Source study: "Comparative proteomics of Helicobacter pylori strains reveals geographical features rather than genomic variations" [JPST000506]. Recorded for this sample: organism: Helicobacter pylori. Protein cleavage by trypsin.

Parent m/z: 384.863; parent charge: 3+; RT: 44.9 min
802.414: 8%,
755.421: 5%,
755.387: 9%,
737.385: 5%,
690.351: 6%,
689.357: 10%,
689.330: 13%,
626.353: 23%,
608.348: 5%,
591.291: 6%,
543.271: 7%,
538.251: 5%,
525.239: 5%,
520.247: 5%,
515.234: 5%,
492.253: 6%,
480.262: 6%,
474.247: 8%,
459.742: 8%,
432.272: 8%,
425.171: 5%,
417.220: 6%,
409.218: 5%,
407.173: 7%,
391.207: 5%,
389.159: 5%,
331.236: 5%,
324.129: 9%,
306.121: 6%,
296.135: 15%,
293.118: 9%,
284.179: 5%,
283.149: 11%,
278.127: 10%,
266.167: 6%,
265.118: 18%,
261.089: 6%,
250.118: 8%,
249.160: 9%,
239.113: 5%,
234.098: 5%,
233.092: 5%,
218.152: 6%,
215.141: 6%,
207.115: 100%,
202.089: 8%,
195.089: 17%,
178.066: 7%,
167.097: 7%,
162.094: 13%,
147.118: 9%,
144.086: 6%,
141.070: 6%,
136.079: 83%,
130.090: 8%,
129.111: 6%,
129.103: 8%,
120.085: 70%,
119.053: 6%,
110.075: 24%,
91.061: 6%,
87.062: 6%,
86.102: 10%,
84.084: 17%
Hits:
1) SFYEGHTLAK (50%)
2) SFYESHALAK (35%)
Precursor neutral mass: 1151.567 Da
Ion assignments for the first candidate: 129.103 (y1-H2O), 207.115 (a2), 218.152 (y2), 278.127 (internal-GHT-H2O), 296.135 (internal-GHT), 306.121 (internal-EGH-H2O), 324.129 (internal-EGH), 331.236 (y3), 409.218 (internal-GHTL), 459.742 (y8++), 608.348 (y6-H2O), 626.353 (y6), 737.385 (y7-H2O)